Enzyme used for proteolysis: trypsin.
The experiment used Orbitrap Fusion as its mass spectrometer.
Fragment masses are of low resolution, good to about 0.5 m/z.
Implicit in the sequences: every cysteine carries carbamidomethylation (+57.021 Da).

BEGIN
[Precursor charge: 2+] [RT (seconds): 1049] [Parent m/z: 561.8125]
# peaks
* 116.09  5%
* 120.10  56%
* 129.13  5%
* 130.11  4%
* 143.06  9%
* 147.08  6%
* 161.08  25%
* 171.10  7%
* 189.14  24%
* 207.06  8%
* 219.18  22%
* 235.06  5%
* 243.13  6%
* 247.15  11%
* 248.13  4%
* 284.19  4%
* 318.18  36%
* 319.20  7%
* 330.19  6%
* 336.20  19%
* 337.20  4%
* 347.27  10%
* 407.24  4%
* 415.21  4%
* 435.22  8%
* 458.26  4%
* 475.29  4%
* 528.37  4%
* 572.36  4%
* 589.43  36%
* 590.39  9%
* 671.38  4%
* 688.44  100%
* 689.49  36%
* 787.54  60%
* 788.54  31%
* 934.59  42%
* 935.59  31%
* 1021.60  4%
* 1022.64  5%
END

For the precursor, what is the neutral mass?
A neutral mass of 1121.610 Da follows from (m/z − 1.00728) × 2.

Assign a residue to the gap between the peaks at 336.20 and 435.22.
For a gap of 99.02, the match is valine (V), with residue mass 99.07.

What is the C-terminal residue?
Lysine, i.e. K.

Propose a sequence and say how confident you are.
* TSFVVNQSLK 0.99

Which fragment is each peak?
Imm-F (120.10), y1-H2O (129.13), y1 (147.08), a2 (161.08), b2-H2O (171.10), b2 (189.14), y2-NH3 (243.13), b3-H2O (318.18), y3-NH3 (330.19), b3 (336.20), y3 (347.27), a4 (407.24), b4 (435.22), y4-NH3 (458.26), y4 (475.29), y5-NH3 (572.36), y5 (589.43), y5 M+1 (590.39), y6-NH3 (671.38), y6 (688.44), y6 M+1 (689.49), y7 (787.54), y7 M+1 (788.54), y8 (934.59), y8 M+1 (935.59), y9 (1021.60)

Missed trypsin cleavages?
None were missed.

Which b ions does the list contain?
b2, b3 and b4.